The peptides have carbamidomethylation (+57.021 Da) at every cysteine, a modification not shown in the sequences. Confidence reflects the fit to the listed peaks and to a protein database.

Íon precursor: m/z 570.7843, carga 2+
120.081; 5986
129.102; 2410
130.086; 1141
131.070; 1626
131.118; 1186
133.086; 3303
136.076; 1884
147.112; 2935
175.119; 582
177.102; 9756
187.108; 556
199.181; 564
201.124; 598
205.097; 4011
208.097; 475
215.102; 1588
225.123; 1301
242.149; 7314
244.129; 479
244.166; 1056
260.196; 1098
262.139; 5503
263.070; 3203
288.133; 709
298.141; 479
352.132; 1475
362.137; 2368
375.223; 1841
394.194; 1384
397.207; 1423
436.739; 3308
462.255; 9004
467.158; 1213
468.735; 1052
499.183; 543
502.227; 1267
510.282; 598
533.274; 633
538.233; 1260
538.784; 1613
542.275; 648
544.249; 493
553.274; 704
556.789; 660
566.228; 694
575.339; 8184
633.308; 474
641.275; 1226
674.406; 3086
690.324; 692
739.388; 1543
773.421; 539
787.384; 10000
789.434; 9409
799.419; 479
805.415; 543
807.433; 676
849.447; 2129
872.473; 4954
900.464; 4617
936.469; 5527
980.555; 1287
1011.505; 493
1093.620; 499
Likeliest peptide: GFM[Oxidation]DVISIDK
Estimated confidence: 99%
Not ruled out: none
Mods: oxidation on M3
Elemental formula: C50H81N11O17S
Monoisotopic mass: 1139.5533 Da
Error: +0.7 ppm
Explained intensity: 65%
Residues whose order the peaks leave open: none
Identified fragments: 147.112 -> y1; 262.139 -> y2; 375.223 -> y3; 462.255 -> y4; 575.339 -> y5; 674.406 -> y6; 789.434 -> y7; 936.469 -> y8; 468.735 -> y8++; 542.275 -> y9++; 205.097 -> b2; 352.132 -> b3; 467.158 -> b4; 566.228 -> b5; 129.102 -> y1-H2O; 130.086 -> y1-NH3; 244.129 -> y2-H2O; 872.473 -> y8-CH4SO; 436.739 -> y8-CH4SO++; 288.133 -> b3-CH4SO; 502.227 -> b5-CH4SO; 177.102 -> a2; 538.233 -> a5; 538.784 -> precursor-CH4SO++; 187.108 -> int DV-CO; 201.124 -> int IS; 215.102 -> int DV; 263.070 -> int M[Oxidation]D; 362.137 -> int M[Oxidation]DV; 120.081 -> imm(F)

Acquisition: Species of origin: Homo sapiens. Conditions of this sample: run type: fraction series; strain: HEK293; material: cells; fraction: 06. The experiment used HCD for fragmentation.